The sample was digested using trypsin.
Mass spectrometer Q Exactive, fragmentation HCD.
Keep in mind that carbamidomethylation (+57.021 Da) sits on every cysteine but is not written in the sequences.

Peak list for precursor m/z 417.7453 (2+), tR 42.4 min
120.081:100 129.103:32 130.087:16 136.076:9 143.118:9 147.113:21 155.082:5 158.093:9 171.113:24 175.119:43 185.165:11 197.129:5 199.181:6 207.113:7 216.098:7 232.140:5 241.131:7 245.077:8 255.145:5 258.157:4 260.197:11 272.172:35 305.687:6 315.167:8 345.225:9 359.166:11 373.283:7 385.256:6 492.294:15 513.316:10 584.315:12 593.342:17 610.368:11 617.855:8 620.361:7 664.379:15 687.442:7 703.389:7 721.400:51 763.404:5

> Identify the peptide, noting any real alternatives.
IGATFIGR (very strong, 99%)

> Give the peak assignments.
y1 = 175.119, y2 = 232.140, y3 = 345.225, y4 = 492.294, y5 = 593.342, y6 = 664.379, y7 = 721.400, b2 = 171.113, y1-NH3 = 158.093, y7-H2O = 703.389, a2 = 143.118, immonium F = 120.081

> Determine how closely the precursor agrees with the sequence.
By calculation the m/z is 417.7452, which means an error of +0.1 ppm.

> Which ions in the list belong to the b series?
b2.

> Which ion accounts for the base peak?
The peak at m/z 120.081 belongs to immonium F, i.e. the immonium ion of phenylalanine.